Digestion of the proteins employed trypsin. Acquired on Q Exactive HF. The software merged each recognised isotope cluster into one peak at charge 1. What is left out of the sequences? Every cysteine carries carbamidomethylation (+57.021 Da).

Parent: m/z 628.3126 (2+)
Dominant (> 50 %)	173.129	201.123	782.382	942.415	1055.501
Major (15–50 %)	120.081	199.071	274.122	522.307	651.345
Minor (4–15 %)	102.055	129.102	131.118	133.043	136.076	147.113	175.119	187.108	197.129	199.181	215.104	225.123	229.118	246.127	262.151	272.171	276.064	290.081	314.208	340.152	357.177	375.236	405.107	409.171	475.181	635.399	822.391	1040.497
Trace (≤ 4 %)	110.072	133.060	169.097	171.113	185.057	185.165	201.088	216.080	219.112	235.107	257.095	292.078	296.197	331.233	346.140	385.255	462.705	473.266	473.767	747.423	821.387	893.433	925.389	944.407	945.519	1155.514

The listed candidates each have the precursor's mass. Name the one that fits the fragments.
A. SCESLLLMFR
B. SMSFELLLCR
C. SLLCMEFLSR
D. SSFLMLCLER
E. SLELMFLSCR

Answer: C (SLLCMEFLSR). Matching the b and y ions to the spectrum gives 1 for A, 1 for B, 10 for C, 2 for D and 3 for E.

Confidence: 0.99
Fragment assignments: 942.415 y7+, 173.129 a2+, 201.123 b2+, 782.382 y6+, 1055.501 y8+, 120.081 immonium F, 651.345 y5+, 522.307 y4+, 274.122 int(LC), 314.208 b3+, 133.043 immonium C(cam), 262.151 y2+, 175.119 y1+, 375.236 y3+, 102.055 immonium E, 246.127 int(LC-CO), 296.197 b3-H2O+, 462.705 y7-H2O++, 292.078 int(CM), 925.389 y7-NH3+